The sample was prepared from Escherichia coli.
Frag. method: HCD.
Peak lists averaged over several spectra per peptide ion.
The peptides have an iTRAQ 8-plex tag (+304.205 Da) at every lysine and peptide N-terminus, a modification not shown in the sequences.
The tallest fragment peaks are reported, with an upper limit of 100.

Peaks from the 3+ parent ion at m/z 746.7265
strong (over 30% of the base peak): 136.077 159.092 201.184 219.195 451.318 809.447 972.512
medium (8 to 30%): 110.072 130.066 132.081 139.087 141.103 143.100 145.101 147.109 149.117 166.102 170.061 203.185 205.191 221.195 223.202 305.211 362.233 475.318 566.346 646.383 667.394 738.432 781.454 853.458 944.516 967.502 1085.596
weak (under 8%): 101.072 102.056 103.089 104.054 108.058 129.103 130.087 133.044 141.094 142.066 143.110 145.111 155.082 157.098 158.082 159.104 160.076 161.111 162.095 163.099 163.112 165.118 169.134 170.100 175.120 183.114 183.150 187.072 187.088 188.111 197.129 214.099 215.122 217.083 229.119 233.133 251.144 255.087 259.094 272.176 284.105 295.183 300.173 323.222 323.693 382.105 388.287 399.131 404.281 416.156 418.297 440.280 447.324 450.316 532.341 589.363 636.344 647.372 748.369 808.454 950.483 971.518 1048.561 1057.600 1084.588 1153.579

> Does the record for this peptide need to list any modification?
No modification to report.

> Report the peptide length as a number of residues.
It contains 15 residues.

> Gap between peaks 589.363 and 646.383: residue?
Gap of 57.020 observed, consistent with residue mass 57.021 for glycine (G).

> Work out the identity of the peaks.
451.318 -> y1, 566.346 -> y2, 667.394 -> y3, 738.432 -> y4, 853.458 -> y5, 967.502 -> y6, 1153.579 -> y7, 362.233 -> b1, 475.318 -> b2, 532.341 -> b3, 589.363 -> b4, 646.383 -> b5, 809.447 -> b6, 972.512 -> b7, 1085.596 -> b8, 950.483 -> y6-NH3, 447.324 -> a2, 781.454 -> a6, 944.516 -> a7, 1057.600 -> a8, 187.072 -> int(DA), 217.083 -> int(TD), 272.176 -> int(LW-CO), 300.173 -> int(LW), 416.156 -> int(WND), 136.077 -> Imm-Y, 159.092 -> Imm-W, 305.211 -> cleaved tag

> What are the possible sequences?
GLGGGYYLWNDATDK, 0.99

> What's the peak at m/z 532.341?
You are looking at b3 at m/z 532.341, which corresponds to the first 3 residues (GLG), charge 1+.

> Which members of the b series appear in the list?
b1, b2, b3, b4, b5, b6, b7 and b8.

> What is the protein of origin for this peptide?
MltA-interacting protein (mipA, P0A908), residues 63 to 77.

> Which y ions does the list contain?
y1, y2, y3, y4, y5, y6 and y7.